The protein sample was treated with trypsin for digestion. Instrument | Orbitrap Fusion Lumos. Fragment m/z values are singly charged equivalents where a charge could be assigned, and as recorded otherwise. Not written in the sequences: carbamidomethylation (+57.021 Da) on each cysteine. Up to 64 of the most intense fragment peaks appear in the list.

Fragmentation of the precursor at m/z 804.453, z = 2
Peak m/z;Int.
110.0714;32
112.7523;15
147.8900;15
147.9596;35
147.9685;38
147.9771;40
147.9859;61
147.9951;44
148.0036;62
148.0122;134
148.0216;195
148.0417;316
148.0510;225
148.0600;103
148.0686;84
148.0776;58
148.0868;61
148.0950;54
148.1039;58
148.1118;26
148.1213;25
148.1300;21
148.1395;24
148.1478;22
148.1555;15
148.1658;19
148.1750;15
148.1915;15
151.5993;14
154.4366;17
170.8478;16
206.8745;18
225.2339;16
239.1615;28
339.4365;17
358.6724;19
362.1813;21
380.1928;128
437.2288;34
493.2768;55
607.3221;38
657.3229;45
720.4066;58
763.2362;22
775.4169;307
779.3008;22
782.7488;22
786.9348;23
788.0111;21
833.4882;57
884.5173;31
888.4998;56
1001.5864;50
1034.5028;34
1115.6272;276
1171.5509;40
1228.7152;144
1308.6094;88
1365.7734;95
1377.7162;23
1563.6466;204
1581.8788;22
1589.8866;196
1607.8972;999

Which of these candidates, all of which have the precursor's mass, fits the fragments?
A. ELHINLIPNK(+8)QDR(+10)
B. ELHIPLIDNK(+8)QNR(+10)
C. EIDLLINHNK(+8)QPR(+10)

Answer: A
Totals of matched b and y ions: 11 for A, 5 for B and 1 for C.

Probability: 98%
Interpreted peaks:
775.42  y6+
888.50  y7+ +I
1001.59  y8+ +L
1115.63  y9+ +N
1228.72  y10+ +I
1365.77  y11+ +H
380.19  b3+ +ELH
493.28  b4+ +I
607.32  b5+ +N
720.41  b6+ +L
833.49  b7+ +I
362.18  b3-H2O+
1607.90  precursor+
110.07  immonium H